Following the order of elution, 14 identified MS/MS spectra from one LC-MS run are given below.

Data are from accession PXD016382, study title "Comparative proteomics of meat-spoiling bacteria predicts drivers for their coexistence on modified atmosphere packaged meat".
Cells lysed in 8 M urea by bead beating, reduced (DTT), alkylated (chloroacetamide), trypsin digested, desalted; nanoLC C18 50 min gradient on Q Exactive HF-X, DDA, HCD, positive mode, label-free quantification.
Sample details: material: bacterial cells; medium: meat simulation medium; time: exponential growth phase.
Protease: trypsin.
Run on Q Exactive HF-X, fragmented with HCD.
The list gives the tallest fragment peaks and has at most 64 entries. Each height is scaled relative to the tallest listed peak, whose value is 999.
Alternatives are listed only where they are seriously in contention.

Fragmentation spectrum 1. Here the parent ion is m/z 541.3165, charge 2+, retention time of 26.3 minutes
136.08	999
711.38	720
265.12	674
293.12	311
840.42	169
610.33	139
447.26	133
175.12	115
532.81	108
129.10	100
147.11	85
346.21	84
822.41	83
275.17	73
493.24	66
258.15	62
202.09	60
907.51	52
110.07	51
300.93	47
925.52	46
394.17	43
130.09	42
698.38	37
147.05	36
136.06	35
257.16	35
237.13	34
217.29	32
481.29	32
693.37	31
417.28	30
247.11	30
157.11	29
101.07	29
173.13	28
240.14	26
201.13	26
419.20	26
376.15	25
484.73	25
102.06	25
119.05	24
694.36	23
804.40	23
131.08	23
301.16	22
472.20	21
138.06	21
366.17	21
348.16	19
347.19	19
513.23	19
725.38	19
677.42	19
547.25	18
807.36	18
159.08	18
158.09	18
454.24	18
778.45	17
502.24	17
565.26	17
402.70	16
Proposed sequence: RGPVAPVTER - 0.90
Fragment annotation: 175.12 y1+ | 925.52 y9+ | 481.29 b5+ | 677.42 b7+ | 907.51 b9+ | 157.11 y1-H2O+ | 158.09 y1-NH3+ | 532.81 precursor-NH3++ | 102.06 imm E

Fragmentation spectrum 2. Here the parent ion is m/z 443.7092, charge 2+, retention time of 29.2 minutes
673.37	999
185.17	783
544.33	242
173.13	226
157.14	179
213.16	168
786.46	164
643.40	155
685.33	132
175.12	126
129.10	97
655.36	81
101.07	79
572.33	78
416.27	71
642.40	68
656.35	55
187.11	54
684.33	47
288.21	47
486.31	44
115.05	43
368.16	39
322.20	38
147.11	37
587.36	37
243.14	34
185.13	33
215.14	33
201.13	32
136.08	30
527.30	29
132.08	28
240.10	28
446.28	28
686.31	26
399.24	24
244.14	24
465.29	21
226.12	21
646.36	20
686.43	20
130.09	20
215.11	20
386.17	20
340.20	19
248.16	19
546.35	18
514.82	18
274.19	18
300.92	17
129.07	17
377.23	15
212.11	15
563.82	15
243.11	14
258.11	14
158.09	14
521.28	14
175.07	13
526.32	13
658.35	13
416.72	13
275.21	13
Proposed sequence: DSYLNM[Oxidation]K - 0.90
Fragment annotation: 147.11 y1+ | 521.28 y4+ | 684.33 y5+ | 129.10 y1-H2O+ | 130.09 y1-NH3+ | 175.07 a2+ | 136.08 imm Y

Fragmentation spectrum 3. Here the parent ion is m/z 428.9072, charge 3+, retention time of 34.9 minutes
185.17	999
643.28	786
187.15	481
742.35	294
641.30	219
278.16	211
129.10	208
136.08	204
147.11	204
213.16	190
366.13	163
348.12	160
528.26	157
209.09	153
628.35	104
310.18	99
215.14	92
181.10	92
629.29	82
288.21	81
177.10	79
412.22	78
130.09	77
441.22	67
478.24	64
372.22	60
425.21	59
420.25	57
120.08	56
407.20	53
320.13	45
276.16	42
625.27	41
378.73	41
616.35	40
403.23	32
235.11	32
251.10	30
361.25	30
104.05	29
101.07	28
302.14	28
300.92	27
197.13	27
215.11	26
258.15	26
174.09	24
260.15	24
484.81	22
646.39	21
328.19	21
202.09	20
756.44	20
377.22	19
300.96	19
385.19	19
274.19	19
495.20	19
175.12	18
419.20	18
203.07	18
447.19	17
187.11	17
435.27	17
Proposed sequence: NSDVIKPQDLR - 0.90
Fragment annotation: 175.12 y1+ | 288.21 y2+ | 403.23 y3+ | 628.35 y5+ | 756.44 y6+ | 378.73 y6++ | 435.27 y7++ | 484.81 y8++ | 202.09 b2+ | 174.09 a2+ | 101.07 imm Q

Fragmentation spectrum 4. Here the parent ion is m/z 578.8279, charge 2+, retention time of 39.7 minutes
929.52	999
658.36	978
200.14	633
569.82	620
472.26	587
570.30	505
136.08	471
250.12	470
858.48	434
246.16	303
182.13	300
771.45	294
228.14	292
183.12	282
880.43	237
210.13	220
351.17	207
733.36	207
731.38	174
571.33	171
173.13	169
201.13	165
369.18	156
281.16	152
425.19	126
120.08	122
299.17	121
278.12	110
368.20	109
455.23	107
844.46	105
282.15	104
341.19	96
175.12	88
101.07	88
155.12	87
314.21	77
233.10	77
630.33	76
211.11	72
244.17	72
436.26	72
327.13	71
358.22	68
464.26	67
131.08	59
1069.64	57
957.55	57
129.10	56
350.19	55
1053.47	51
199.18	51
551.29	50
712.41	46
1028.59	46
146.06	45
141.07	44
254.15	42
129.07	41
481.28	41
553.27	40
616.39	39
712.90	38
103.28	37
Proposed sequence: QVASISVPEAR - 0.99
Fragment annotation: 175.12 y1+ | 246.16 y2+ | 472.26 y4+ | 571.33 y5+ | 658.36 y6+ | 771.45 y7+ | 858.48 y8+ | 929.52 y9+ | 1028.59 y10+ | 228.14 b2+ | 299.17 b3+ | 455.23 y4-NH3+ | 210.13 b2-H2O+ | 211.11 b2-NH3+ | 281.16 b3-H2O+ | 282.15 b3-NH3+ | 368.20 b4-H2O+ | 369.18 b4-NH3+ | 481.28 b5-H2O+ | 101.07 a1+ | 200.14 a2+ | 569.82 precursor-H2O++ | 173.13 int SI-CO | 183.12 int SI-H2O | 201.13 int SI

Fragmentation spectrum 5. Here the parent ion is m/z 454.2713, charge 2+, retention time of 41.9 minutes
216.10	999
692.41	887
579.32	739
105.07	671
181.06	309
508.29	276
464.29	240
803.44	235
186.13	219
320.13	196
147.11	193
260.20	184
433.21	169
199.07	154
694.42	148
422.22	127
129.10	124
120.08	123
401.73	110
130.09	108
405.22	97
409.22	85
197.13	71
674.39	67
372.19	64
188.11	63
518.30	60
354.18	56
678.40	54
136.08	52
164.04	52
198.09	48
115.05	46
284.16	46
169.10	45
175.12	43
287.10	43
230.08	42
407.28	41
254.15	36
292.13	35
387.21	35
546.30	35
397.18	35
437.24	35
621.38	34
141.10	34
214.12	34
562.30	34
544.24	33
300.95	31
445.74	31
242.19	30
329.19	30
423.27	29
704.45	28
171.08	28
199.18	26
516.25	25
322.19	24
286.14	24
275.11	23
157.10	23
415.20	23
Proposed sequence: NVGTLYLK - 0.90
Fragment annotation: 147.11 y1+ | 260.20 y2+ | 423.27 y3+ | 694.42 y6+ | 214.12 b2+ | 372.19 b4+ | 129.10 y1-H2O+ | 130.09 y1-NH3+ | 242.19 y2-H2O+ | 354.18 b4-H2O+ | 186.13 a2+ | 136.08 imm Y
Probable second peptide in the scan: GGDGIVSFR, charge 2, m/z 454.24; its peaks: 115.05 b2+ | 230.08 b3+ | 287.10 b4+ | 322.19 y2+ | 409.22 y3+ | 508.29 y4+ | 621.38 y5+ | 678.40 y6+

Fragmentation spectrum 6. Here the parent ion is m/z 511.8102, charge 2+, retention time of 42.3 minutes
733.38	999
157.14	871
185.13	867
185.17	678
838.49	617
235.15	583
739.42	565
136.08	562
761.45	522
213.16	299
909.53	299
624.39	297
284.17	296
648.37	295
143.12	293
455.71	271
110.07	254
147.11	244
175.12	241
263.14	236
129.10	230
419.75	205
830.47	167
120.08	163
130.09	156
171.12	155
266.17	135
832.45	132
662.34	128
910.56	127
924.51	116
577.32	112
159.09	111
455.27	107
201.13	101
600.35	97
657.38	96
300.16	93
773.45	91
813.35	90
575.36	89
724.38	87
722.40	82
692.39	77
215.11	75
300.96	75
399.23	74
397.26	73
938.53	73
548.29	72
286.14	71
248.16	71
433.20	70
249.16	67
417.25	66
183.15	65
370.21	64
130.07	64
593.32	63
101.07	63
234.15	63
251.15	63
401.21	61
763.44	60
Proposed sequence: LAVDLNLHK - 0.99
Fragment annotation: 147.11 y1+ | 284.17 y2+ | 397.26 y3+ | 624.39 y5+ | 739.42 y6+ | 370.21 y6++ | 838.49 y7+ | 419.75 y7++ | 909.53 y8+ | 455.27 y8++ | 185.13 b2+ | 399.23 b4+ | 129.10 y1-H2O+ | 130.09 y1-NH3+ | 266.17 y2-H2O+ | 722.40 y6-NH3+ | 157.14 a2+ | 286.14 int AVD | 110.07 imm H

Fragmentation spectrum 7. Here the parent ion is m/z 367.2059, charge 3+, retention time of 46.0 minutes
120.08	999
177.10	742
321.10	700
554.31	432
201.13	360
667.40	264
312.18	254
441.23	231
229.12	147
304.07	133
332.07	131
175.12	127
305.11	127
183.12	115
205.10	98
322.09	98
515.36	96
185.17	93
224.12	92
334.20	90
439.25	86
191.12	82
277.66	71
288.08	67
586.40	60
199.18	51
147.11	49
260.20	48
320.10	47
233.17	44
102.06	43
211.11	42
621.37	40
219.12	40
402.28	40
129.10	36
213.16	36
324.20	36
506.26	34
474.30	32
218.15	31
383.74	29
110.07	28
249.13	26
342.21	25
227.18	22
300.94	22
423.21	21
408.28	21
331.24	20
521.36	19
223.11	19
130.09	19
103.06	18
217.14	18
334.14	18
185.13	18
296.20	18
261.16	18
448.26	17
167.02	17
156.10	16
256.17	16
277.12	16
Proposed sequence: GFEVILEHR - 0.99
Fragment annotation: 175.12 y1+ | 312.18 y2+ | 441.23 y3+ | 554.31 y4+ | 277.66 y4++ | 667.40 y5+ | 334.20 y5++ | 383.74 y6++ | 448.26 y7++ | 205.10 b2+ | 334.14 b3+ | 423.21 y3-H2O+ | 439.25 y7-H2O++ | 177.10 a2+ | 185.17 int VI-CO | 199.18 int IL-CO | 201.13 int EV-CO | 211.11 int EV-H2O | 213.16 int VI | 227.18 int IL | 229.12 int EV | 249.13 int FE-CO | 277.12 int FE | 324.20 int EVI-H2O | 342.21 int EVI | 102.06 imm E | 110.07 imm H | 120.08 imm F
Probable second peptide in the scan: FAIALAK, charge 2, m/z 367.24; its peaks: 147.11 y1+ | 218.15 y2+ | 219.12 b2+ | 331.24 y3+ | 402.28 y4+ | 515.36 y5+ | 586.40 y6+

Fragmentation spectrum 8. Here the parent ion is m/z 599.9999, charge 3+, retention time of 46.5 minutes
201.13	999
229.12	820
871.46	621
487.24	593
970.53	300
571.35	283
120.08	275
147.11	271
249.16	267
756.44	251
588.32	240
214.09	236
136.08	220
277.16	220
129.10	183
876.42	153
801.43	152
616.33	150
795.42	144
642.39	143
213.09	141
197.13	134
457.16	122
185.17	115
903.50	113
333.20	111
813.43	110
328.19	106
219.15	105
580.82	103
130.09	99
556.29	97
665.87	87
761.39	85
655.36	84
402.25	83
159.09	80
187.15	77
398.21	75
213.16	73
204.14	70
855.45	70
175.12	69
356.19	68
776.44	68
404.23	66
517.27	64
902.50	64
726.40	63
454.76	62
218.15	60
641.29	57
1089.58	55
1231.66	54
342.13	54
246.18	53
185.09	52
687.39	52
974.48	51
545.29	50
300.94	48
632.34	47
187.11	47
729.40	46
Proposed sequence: RANVDVASLANVADVQR - 0.90
Fragment annotation: 175.12 y1+ | 402.25 y3+ | 588.32 y5+ | 687.39 y6+ | 801.43 y7+ | 556.29 b5+ | 655.36 b6+ | 726.40 b7+ | 813.43 b8+ | 855.45 y8-NH3+ | 795.42 b8-H2O+ | 398.21 b8-H2O++ | 454.76 b9-H2O++

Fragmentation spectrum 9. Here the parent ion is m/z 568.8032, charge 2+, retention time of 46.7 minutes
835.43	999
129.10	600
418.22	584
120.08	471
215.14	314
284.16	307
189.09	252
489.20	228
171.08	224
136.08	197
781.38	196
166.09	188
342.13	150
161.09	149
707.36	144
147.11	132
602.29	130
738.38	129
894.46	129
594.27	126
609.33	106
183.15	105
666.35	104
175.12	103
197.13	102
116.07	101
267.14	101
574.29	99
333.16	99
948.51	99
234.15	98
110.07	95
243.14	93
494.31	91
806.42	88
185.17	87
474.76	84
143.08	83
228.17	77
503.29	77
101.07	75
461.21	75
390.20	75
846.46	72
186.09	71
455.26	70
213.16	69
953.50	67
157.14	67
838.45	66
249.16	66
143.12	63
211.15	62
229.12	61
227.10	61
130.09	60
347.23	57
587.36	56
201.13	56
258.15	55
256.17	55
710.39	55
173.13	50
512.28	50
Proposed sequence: STLPEDFISK - 0.99
Fragment annotation: 147.11 y1+ | 234.15 y2+ | 347.23 y3+ | 494.31 y4+ | 609.33 y5+ | 738.38 y6+ | 835.43 y7+ | 418.22 y7++ | 948.51 y8+ | 474.76 y8++ | 189.09 b2+ | 129.10 y1-H2O+ | 130.09 y1-NH3+ | 171.08 b2-H2O+ | 284.16 b3-H2O+ | 161.09 a2+ | 173.13 int IS-CO | 183.15 int LP-CO | 197.13 int TL-H2O | 201.13 int IS | 211.15 int LP | 215.14 int TL | 227.10 int PE | 342.13 int PED | 489.20 int PEDF | 602.29 int PEDFI | 120.08 imm F
Probable second peptide in the scan: NAFVLGMSSGR, charge 2, m/z 569.80; its peaks: 175.12 y1+ | 186.09 b2+ | 333.16 b3+ | 594.27 y6+ | 707.36 y7+ | 806.42 y8+ | 953.50 y9+

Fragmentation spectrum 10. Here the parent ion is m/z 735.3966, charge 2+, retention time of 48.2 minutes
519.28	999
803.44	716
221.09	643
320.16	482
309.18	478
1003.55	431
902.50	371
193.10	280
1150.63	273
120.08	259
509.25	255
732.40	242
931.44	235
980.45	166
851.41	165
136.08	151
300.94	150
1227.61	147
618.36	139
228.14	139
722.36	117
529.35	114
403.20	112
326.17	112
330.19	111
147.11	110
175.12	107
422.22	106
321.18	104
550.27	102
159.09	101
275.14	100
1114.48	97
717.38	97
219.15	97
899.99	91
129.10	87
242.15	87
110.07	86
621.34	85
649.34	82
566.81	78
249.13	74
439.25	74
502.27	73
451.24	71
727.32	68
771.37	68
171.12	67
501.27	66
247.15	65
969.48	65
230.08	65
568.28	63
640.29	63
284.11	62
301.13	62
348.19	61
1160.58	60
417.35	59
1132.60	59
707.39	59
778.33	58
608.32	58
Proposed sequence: GYVFTVANVPTSSK - 0.99
Fragment annotation: 147.11 y1+ | 422.22 y4+ | 519.28 y5+ | 618.36 y6+ | 732.40 y7+ | 803.44 y8+ | 902.50 y9+ | 1003.55 y10+ | 1150.63 y11+ | 221.09 b2+ | 320.16 b3+ | 568.28 b5+ | 129.10 y1-H2O+ | 501.27 y5-H2O+ | 566.81 y11-H2O++ | 550.27 b5-H2O+ | 649.34 b6-H2O+ | 193.10 a2+ | 171.12 int VA | 219.15 int VF-CO | 247.15 int VF | 249.13 int FT | 330.19 int VFT-H2O | 348.19 int VFT | 120.08 imm F | 136.08 imm Y
Probable second peptide in the scan: EYHDLLNDNLEENVGNYR, charge 3, m/z 736.35; its peaks: 175.12 y1+ | 509.25 y4+ | 608.32 y5+ | 722.36 y6+ | 851.41 y7+ | 980.45 y8+

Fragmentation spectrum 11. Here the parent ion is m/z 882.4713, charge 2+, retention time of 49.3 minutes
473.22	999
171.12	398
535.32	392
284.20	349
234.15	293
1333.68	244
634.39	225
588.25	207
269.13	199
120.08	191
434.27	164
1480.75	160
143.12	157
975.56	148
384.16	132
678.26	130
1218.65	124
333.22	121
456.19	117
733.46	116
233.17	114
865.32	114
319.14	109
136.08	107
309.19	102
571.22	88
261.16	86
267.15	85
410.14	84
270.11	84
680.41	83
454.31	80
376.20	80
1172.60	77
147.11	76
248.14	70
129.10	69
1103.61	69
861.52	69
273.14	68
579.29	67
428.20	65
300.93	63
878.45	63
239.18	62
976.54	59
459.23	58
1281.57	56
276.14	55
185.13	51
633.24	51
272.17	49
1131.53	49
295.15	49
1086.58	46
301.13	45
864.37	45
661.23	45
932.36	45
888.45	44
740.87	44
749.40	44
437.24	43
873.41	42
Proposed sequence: AVLFDDQNQVVTTVSK - 0.99
Fragment annotation: 147.11 y1+ | 234.15 y2+ | 333.22 y3+ | 434.27 y4+ | 535.32 y5+ | 634.39 y6+ | 733.46 y7+ | 861.52 y8+ | 975.56 y9+ | 1218.65 y11+ | 1333.68 y12+ | 1480.75 y13+ | 740.87 y13++ | 171.12 b2+ | 284.20 b3+ | 129.10 y1-H2O+ | 1086.58 y10-NH3+ | 143.12 a2+ | 233.17 int LF-CO | 261.16 int LF | 120.08 imm F

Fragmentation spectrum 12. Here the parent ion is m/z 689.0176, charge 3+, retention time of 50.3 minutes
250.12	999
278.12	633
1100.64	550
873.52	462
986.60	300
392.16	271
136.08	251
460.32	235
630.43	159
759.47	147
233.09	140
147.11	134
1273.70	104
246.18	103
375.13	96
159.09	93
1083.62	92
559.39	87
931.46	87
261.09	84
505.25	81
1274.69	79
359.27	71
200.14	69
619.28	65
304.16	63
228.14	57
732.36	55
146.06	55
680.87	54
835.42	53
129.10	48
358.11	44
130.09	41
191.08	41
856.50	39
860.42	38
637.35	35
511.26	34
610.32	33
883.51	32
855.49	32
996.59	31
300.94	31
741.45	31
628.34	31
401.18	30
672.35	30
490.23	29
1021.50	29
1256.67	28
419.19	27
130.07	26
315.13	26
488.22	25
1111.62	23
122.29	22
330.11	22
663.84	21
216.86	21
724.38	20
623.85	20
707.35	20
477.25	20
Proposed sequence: VLHDNQQWLAQLEADER - 0.90
Fragment annotation: 304.16 y2+ | 419.19 y3+ | 490.23 y4+ | 619.28 y5+ | 732.36 y6+ | 860.42 y7+ | 931.46 y8+ | 707.35 b6+ | 835.42 b7+ | 1021.50 b8+ | 511.26 b8++ | 401.18 y3-H2O+ | 159.09 imm W
Probable second peptide in the scan: NYNLNEAVTLVK, charge 2, m/z 689.38; its peaks: 147.11 y1+ | 246.18 y2+ | 278.12 b2+ | 359.27 y3+ | 392.16 b3+ | 460.32 y4+ | 505.25 b4+ | 559.39 y5+ | 630.43 y6+ | 759.47 y7+ | 873.52 y8+ | 986.60 y9+ | 1100.64 y10+

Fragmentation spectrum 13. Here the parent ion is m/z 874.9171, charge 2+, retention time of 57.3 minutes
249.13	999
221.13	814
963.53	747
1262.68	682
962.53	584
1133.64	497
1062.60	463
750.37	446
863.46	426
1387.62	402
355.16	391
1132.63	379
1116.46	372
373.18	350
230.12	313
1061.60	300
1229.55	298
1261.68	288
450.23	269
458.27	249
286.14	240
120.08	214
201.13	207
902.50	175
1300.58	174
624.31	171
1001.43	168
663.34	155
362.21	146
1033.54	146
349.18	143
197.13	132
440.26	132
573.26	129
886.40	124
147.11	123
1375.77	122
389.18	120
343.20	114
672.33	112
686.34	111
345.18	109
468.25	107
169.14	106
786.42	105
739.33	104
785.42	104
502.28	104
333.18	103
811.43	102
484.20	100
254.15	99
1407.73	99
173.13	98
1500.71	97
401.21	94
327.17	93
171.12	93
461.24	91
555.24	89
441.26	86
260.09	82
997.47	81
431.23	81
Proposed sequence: TFISALDDFDYQDAK - 0.99
Fragment annotation: 147.11 y1+ | 333.18 y3+ | 461.24 y4+ | 624.31 y5+ | 739.33 y6+ | 886.40 y7+ | 1001.43 y8+ | 1116.46 y9+ | 1229.55 y10+ | 1300.58 y11+ | 1387.62 y12+ | 1500.71 y13+ | 249.13 b2+ | 362.21 b3+ | 201.13 y2-NH3+ | 431.23 b4-H2O+ | 502.28 b5-H2O+ | 221.13 a2+ | 120.08 imm F
Probable second peptide in the scan: IGDSIEAVVISNVTSDK, charge 2, m/z 873.97; its peaks: 171.12 b2+ | 286.14 b3+ | 349.18 y3+ | 373.18 b4+ | 450.23 y4+ | 663.34 y6+ | 686.34 b7+ | 750.37 y7+ | 785.42 b8+ | 863.46 y8+ | 962.53 y9+ | 1061.60 y10+ | 1132.63 y11+ | 1261.68 y12+

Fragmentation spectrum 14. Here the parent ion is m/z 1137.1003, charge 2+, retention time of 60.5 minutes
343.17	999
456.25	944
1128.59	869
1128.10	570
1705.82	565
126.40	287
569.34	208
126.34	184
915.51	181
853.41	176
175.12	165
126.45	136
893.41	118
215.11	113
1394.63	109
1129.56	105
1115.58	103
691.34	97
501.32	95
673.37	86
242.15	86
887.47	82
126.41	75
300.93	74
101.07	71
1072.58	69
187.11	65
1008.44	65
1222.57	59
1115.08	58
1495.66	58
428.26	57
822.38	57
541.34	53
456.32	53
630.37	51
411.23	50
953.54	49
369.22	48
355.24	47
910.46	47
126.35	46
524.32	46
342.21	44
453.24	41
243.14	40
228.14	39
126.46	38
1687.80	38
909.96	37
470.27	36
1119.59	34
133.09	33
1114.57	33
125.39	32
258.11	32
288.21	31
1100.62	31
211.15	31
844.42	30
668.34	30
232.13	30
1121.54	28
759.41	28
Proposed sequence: EQLESVLETLTDREENVLR - 0.99
Fragment annotation: 175.12 y1+ | 288.21 y2+ | 501.32 y4+ | 630.37 y5+ | 759.41 y6+ | 915.51 y7+ | 673.37 y11++ | 887.47 y15++ | 1072.58 y18++ | 258.11 b2+ | 1114.57 y9-NH3+ | 668.34 b6-H2O+ | 910.46 b8-H2O+ | 1128.10 precursor-H2O++ | 1128.59 precursor-NH3++ | 342.21 int VLE | 343.17 int ENV | 456.25 int ENVL | 101.07 imm Q